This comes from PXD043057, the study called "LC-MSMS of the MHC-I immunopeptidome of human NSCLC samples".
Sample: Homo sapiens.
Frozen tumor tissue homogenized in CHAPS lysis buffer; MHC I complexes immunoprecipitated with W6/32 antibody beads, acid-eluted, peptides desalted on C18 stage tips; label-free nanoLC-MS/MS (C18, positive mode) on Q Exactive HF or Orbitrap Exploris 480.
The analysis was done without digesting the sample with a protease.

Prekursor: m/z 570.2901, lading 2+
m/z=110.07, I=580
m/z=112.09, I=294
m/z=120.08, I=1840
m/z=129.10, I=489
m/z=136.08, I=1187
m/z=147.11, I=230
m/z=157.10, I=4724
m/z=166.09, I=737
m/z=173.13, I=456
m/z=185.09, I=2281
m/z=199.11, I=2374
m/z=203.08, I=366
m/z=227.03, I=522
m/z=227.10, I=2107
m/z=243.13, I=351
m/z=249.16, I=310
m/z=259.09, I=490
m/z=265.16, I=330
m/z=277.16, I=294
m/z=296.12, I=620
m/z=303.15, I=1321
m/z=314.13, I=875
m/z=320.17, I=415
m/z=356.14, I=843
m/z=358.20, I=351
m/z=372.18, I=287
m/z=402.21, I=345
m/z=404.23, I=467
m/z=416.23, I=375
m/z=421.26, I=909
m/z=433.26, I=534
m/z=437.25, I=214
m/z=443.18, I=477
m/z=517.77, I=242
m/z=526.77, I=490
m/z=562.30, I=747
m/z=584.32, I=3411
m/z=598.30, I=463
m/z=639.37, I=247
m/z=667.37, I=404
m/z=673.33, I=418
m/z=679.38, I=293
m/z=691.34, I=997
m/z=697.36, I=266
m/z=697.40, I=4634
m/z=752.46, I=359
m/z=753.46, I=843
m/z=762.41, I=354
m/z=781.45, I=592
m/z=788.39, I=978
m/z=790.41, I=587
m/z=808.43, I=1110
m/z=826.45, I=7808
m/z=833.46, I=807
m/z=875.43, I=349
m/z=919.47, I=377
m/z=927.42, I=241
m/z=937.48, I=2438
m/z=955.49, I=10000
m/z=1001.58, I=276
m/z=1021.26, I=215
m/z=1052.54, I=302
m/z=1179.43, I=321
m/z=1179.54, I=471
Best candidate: SPEELYRVF
Reliability: firm
Alternative assignments: n/a
Formula: C53H78N12O16 | Mass error: -0.2 ppm | Cleavages seen: 8 of 8 | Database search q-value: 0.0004 | From protein: Activator of 90 kDa heat shock protein ATPase homolog 1 (AHSA1, O95433) | Position in protein: 218-226 | Protein's organism: Homo sapiens | Order taken from the database: none
Marked peaks: 955.49 = y7 | 826.45 = y6 | 157.10 = a2 | 697.40 = y5 | 584.32 = y4 | 937.48 = y7-H2O | 199.11 = internal PE-CO | 185.09 = b2 | 227.10 = internal PE | 120.08 = immonium F | 136.08 = immonium Y | 808.43 = y6-H2O | 788.39 = internal PEELYR | 421.26 = y3 | 314.13 = b3 | 356.14 = internal PEE | 562.30 = internal ELYR | 166.09 = y1 | 296.12 = b3-H2O | 433.26 = internal LYR | 526.77 = y8(2+) | 259.09 = internal EE | 443.18 = b4 | 404.23 = y3-NH3 | 320.17 = internal YR | 243.13 = internal EL | 875.43 = b7 | 265.16 = y2 | 249.16 = internal LY-CO | 1052.54 = y8 | 277.16 = internal LY | 112.09 = immonium R-NH3 | 372.18 = internal EEL | 517.77 = y8-H2O(2+)